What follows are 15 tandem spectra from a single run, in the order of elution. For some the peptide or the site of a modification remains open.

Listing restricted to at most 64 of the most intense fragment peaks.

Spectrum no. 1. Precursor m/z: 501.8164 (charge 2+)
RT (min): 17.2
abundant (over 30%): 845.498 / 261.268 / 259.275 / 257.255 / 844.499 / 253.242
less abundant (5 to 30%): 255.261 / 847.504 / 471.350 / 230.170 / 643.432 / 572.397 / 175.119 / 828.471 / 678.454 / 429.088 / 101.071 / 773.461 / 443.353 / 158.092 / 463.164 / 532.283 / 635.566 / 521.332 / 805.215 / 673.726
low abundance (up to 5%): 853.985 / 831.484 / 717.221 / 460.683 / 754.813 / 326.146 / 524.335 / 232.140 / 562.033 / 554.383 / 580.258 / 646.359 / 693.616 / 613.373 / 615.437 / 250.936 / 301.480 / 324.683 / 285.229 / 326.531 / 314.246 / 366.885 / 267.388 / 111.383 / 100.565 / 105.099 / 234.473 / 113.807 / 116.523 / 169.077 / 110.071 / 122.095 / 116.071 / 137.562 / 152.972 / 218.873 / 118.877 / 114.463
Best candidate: none found

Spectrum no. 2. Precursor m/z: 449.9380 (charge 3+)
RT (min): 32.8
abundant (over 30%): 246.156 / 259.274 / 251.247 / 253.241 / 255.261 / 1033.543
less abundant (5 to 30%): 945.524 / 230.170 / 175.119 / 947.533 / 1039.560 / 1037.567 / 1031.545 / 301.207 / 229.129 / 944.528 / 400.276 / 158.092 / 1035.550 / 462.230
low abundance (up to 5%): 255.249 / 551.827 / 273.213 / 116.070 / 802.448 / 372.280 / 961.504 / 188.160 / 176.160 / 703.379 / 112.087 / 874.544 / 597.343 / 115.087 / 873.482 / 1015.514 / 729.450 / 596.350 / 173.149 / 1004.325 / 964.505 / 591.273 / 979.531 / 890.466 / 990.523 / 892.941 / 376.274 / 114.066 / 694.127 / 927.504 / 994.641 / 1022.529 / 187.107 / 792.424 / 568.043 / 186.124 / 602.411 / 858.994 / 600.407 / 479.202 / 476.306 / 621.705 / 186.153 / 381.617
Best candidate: [TMT6plex]-AVK[TMT6plex]ETDAR (0.90)
Precursor mass error: -0.1 ppm | From protein: Tektin (MGAL_10B037938, A0A8B6HQ37) | Position in protein: 121-128 | Taxon: Mytilus galloprovincialis
Fragment ions:
* 112.087 = imm R-NH3
* 158.092 = y1-NH3
* 175.119 = y1
* 229.129 = y2-NH3
* 230.170 = cleaved tag
* 246.156 = y2
* 273.213 = a1
* 301.207 = b1
* 372.280 = a2
* 400.276 = b2
* 462.230 = y4
* 551.827 = b6++
* 591.273 = y5
* 703.379 = int(K[TMT6plex]ETD)

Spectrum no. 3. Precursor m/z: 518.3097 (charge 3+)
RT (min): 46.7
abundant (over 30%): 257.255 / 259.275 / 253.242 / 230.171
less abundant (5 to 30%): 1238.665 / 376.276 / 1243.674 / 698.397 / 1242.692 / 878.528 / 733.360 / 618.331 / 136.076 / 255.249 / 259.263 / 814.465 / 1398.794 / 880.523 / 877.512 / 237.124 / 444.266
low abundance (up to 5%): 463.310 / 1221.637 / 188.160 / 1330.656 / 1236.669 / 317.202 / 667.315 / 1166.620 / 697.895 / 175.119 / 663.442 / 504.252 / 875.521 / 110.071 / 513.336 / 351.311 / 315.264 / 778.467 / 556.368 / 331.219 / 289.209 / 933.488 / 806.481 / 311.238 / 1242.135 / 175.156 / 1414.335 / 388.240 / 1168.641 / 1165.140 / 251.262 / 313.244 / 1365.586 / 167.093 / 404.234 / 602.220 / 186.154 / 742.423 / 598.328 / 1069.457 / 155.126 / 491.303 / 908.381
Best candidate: [TMT6plex]-SSVDDK[TMT6plex]SK[TMT6plex] (0.90)
Precursor mass error: -0.3 ppm | From protein: receptor protein-tyrosine kinase (MGAL_10B044422, A0A8B6DH21) | Position in protein: 179-186 | Taxon: Mytilus galloprovincialis
Fragment ions:
* 230.171 = cleaved tag
* 289.209 = a1
* 317.202 = b1
* 376.276 = y1
* 404.234 = b2
* 463.310 = y2
* 618.331 = b4
* 733.360 = b5

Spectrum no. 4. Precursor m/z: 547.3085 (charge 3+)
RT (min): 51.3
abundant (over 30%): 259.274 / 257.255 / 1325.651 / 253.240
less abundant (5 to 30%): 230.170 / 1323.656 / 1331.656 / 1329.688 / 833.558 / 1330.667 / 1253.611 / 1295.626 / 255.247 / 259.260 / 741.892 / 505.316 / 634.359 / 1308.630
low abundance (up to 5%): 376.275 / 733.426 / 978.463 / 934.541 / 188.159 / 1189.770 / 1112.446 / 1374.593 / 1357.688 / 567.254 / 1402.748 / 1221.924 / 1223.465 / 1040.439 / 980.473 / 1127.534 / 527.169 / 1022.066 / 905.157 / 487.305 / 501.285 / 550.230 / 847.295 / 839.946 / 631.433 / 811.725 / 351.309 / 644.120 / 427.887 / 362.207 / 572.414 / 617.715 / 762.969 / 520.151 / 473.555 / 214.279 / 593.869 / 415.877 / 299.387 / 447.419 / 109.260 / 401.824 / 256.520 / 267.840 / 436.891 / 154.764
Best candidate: [TMT6plex]-C[Carbamidomethyl]C[Carbamidomethyl]K[TMT6plex]VEEK[TMT6plex] (0.90)
Precursor mass error: -0.3 ppm | From protein: Uncharacterized protein (MGAL_10B083169, A0A8B6CU91) | Position in protein: 191-197 | Taxon: Mytilus galloprovincialis
Fragment ions:
* 230.170 = cleaved tag
* 362.207 = a1
* 376.275 = y1
* 487.305 = y2-H2O
* 505.316 = y2
* 550.230 = b2
* 634.359 = y3
* 733.426 = y4

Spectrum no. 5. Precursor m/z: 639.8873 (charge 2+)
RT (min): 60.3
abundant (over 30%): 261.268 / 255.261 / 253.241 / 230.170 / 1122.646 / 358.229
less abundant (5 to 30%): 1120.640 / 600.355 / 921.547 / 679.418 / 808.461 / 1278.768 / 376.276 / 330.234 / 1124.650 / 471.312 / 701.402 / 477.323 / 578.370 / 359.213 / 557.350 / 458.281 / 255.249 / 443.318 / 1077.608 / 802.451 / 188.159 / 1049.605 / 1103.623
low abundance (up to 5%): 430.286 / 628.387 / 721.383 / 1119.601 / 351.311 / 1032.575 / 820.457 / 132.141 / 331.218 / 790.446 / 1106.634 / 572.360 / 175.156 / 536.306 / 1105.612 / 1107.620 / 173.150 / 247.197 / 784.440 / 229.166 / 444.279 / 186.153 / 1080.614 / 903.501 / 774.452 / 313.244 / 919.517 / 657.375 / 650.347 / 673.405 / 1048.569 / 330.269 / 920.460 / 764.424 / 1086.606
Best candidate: [TMT6plex]-QIETTTK[TMT6plex] (0.90)
Precursor mass error: +0.3 ppm | From protein: LIM zinc-binding domain-containing protein (MGAL_10B005440, A0A8B6GV25) | Position in protein: 112-118 | Taxon: Mytilus galloprovincialis
Fragment ions:
* 230.170 = cleaved tag
* 330.234 = a1
* 358.229 = b1
* 376.276 = y1
* 443.318 = a2
* 471.312 = b2
* 477.323 = y2
* 572.360 = a3
* 578.370 = y3
* 600.355 = b3
* 673.405 = a4
* 679.418 = y4
* 701.402 = b4
* 774.452 = a5
* 784.440 = b5-H2O
* 790.446 = y5-H2O
* 802.451 = b5
* 808.461 = y5
* 903.501 = b6
* 921.547 = y6
* 1278.768 = parent

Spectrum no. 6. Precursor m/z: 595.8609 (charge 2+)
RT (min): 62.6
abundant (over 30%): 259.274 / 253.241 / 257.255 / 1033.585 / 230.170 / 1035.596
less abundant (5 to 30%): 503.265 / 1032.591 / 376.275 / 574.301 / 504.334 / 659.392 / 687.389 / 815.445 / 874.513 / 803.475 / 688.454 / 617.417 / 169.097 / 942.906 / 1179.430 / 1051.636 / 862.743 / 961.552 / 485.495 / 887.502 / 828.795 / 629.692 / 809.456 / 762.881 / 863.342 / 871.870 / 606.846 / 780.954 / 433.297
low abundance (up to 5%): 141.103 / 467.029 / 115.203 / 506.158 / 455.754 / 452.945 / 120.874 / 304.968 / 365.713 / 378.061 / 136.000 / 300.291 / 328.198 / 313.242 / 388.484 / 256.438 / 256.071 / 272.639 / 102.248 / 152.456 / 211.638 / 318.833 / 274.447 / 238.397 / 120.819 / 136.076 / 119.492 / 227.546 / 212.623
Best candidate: [TMT6plex]-SADAIQK[TMT6plex] (0.90)
Precursor mass error: +0.0 ppm
Fragment ions:
* 230.170 = cleaved tag
* 376.275 = y1
* 503.265 = b3
* 504.334 = y2
* 574.301 = b4
* 617.417 = y3
* 659.392 = a5
* 687.389 = b5
* 688.454 = y4
* 803.475 = y5
* 815.445 = b6
* 874.513 = y6

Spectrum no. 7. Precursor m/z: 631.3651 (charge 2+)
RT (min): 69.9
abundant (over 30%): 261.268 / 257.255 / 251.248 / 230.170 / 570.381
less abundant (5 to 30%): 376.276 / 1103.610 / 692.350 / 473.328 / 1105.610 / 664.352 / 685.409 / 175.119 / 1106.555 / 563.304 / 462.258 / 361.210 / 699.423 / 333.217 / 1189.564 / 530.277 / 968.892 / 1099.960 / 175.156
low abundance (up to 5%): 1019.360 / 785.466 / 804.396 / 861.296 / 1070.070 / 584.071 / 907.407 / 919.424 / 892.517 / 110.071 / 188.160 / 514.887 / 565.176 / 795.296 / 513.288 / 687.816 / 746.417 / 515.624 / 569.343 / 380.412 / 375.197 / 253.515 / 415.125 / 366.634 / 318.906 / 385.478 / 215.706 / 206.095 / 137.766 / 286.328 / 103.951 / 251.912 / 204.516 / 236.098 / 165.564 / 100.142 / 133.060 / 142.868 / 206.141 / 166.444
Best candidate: [TMT6plex]-MTTEPPK[TMT6plex] (0.80)
Fragment ions:
* 230.170 = cleaved tag
* 333.217 = a1
* 361.210 = b1
* 376.276 = y1
* 462.258 = b2
* 473.328 = y2
* 563.304 = b3
* 570.381 = y3
* 664.352 = a4
* 692.350 = b4
* 699.423 = y4

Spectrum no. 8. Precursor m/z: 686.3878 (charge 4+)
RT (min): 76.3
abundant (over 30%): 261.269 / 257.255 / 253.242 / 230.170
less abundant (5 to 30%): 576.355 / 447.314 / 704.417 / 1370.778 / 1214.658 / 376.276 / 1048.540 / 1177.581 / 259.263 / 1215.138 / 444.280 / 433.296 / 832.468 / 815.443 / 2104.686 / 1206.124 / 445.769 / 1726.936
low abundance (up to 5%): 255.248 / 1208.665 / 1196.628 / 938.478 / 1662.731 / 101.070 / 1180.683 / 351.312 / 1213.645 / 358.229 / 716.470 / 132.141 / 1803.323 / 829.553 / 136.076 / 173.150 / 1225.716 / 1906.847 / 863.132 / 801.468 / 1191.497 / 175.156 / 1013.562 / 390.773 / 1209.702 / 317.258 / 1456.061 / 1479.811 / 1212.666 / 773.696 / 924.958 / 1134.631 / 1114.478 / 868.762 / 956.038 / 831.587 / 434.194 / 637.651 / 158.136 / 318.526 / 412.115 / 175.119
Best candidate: unknown

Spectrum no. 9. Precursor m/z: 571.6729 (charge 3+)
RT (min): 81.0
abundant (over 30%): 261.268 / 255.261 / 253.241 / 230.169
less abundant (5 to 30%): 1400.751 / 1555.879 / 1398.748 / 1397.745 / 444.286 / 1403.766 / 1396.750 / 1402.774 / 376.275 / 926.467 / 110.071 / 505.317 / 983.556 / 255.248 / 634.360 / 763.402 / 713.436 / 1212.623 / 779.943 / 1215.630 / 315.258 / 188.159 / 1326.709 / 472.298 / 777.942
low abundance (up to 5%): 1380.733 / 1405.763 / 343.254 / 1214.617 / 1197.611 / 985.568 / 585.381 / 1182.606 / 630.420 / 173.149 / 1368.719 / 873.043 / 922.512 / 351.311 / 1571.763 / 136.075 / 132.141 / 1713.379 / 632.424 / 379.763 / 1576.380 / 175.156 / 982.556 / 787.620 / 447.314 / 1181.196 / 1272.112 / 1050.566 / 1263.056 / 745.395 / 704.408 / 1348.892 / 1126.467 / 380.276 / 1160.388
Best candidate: [TMT6plex]-LSK[TMT6plex]YEEEK[TMT6plex] (0.90)
Precursor mass error: +0.2 ppm | From protein: Ribosome-binding protein 1 (MGAL_10B058790, A0A8B6CZE9) | Position in protein: 139-146 | Taxon: Mytilus galloprovincialis
Fragment ions:
* 136.075 = imm Y
* 230.169 = cleaved tag
* 315.258 = a1
* 343.254 = b1
* 376.275 = y1
* 505.317 = y2
* 634.360 = y3
* 745.395 = y4-H2O
* 763.402 = y4
* 926.467 = y5

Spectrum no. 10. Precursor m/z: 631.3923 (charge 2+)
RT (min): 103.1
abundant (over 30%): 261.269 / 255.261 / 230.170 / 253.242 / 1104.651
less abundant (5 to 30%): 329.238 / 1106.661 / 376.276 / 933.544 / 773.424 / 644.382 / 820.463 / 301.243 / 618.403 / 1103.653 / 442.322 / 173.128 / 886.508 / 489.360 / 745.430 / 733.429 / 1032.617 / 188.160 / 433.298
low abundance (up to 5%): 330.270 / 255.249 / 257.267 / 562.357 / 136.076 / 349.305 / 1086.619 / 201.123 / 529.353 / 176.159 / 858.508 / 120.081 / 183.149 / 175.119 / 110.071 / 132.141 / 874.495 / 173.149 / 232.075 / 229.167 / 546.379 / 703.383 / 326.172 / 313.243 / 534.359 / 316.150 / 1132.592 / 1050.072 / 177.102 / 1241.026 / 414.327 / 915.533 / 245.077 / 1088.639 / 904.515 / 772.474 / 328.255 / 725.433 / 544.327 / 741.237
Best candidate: [TMT6plex]-VISDEIK[TMT6plex] (0.90)
Precursor mass error: +0.4 ppm | From protein: Tctex1 domain-containing protein 2 (MGAL_10B016083, A0A8B6ER90) | Position in protein: 61-67 | Taxon: Mytilus galloprovincialis
Fragment ions:
* 230.170 = cleaved tag
* 301.243 = a1
* 316.150 = int(ISD)
* 329.238 = b1
* 376.276 = y1
* 414.327 = a2
* 442.322 = b2
* 489.360 = y2
* 529.353 = b3
* 618.403 = y3
* 644.382 = b4
* 733.429 = y4
* 745.430 = a5
* 773.424 = b5
* 820.463 = y5
* 858.508 = a6
* 886.508 = b6
* 915.533 = y6-H2O
* 933.544 = y6

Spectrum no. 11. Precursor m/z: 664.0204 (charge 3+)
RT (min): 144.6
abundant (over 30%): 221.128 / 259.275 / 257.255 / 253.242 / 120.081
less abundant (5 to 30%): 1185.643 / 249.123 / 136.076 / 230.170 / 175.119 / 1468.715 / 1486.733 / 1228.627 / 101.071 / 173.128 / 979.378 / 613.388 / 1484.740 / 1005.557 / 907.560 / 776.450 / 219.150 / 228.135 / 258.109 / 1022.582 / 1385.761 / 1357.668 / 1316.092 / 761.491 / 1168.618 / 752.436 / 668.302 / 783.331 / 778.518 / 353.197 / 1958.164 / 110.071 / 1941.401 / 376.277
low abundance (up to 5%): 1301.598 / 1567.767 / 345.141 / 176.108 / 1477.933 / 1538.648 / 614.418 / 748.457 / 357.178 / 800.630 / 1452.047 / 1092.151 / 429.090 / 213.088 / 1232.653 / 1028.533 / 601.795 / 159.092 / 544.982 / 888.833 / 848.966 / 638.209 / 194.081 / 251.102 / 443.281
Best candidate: no confident match

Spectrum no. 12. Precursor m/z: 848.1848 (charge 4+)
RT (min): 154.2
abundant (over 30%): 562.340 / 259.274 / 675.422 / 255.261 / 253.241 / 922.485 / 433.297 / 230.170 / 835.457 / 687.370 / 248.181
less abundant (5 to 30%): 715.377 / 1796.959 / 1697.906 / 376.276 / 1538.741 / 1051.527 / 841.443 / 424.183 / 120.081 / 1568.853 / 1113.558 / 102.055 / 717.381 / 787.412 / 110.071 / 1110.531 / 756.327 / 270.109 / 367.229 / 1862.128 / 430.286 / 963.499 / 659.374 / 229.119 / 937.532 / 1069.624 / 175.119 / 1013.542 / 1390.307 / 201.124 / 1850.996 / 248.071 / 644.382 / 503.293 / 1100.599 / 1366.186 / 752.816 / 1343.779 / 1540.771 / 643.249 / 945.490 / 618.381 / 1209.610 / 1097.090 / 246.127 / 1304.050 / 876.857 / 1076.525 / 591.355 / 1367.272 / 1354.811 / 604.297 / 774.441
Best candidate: not identified

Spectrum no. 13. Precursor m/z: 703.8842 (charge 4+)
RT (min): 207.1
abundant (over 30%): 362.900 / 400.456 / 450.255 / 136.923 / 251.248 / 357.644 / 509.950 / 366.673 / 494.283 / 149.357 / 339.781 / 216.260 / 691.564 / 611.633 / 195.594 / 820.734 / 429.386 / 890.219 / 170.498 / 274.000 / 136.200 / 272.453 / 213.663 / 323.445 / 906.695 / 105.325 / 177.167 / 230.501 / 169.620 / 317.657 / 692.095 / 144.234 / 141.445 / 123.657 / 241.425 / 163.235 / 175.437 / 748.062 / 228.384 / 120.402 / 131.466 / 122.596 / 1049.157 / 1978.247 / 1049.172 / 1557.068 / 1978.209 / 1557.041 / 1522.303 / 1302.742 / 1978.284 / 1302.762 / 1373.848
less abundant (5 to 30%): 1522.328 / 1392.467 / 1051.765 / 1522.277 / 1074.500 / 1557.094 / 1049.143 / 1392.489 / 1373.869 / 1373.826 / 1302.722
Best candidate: no peptide assigned

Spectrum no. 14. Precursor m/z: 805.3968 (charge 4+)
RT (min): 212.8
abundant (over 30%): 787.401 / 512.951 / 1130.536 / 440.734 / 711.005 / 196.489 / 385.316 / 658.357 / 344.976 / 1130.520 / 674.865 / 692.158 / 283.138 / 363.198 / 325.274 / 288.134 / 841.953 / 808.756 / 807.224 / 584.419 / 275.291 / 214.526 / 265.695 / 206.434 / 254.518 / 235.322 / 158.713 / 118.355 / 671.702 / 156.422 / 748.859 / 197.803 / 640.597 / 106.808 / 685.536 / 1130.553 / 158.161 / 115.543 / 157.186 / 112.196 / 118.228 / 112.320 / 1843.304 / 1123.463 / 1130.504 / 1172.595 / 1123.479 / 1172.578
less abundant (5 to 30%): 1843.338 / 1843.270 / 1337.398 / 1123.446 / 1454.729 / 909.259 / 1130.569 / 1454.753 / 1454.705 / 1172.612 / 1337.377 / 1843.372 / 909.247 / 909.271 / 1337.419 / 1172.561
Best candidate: [TMT6plex]-VDVDEVEDVAAESGISAMPTFQC[Carbamidomethyl]YK[TMT6plex] (0.60)
Fragment ions:
* 658.357 = b4
* 787.401 = b5
* 1130.536 = b8
* 1172.595 = y7

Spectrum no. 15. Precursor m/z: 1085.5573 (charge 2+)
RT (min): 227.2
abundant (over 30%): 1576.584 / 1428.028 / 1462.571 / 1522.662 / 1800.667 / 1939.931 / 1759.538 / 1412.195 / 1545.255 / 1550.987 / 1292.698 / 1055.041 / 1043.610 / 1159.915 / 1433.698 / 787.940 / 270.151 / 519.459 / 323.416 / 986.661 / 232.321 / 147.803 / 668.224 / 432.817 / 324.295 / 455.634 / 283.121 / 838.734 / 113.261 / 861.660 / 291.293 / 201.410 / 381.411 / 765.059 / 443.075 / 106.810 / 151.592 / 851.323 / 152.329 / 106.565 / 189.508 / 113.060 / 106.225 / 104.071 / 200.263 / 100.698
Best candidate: unknown

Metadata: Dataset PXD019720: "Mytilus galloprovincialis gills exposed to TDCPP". Organism(s): Mytilus galloprovincialis. Mediterranean mussels were exposed for 7 and 28 days to seawater (control), an acetone solvent control, or 10 µg/L of the flame retardant TDCPP, and their gill proteomes were compared. Gill protein pools from the six treatments were labelled with TMT 6-plex, with one pool per treatment in each of three multiplexed experiments. Each experiment was split into eight high-pH reversed-phase fractions. The sample: run type: fraction series; material: gills; mixed conditions: control, solvent control (acetone) and TDCPP 10 µg/L at 7 and 28 days; extract: high pH reversed-phase peptide fraction; fraction: fraction 4. The protease here was trypsin. The peptides were measured on LTQ Orbitrap Elite.